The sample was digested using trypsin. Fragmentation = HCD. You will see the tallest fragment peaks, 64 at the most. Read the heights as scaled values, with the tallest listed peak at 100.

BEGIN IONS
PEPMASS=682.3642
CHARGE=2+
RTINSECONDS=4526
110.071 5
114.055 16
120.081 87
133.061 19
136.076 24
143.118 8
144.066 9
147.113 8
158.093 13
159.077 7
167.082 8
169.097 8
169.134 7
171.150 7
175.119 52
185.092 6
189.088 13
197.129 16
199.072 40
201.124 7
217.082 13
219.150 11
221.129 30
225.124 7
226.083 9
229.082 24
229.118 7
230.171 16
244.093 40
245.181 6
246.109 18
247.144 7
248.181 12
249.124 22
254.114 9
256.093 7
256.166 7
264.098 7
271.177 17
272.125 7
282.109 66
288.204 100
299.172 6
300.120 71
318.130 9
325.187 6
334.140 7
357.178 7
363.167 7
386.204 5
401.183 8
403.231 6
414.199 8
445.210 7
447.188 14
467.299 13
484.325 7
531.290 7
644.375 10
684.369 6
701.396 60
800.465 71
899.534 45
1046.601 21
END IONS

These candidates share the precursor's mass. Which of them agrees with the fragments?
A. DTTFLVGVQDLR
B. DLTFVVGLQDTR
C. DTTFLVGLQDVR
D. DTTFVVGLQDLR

Candidate D, DTTFVVGLQDLR.

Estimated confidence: firm
Peak identities: imm(F) = 120.08, y1-NH3 = 158.09, y1 = 175.12, a2 = 189.09, b2-H2O = 199.07, int(DL-CO) = 201.12, b2 = 217.08, int(FV-CO) = 219.15, int(TF-CO) = 221.13, int(DL) = 229.12, int(QD) = 244.09, int(FV) = 247.14, int(TF) = 249.12, int(VVG) = 256.17, y2-NH3 = 271.18, y2 = 288.20, int(GLQ) = 299.17, b3-H2O = 300.12, b3 = 318.13, int(LQD) = 357.18, y3-NH3 = 386.20, y3 = 403.23, int(GLQD) = 414.20, b4-H2O = 447.19, y4 = 531.29, y5 = 644.38, y6-NH3 = 684.37, y6 = 701.40, y7 = 800.47, y8 = 899.53, y9 = 1046.60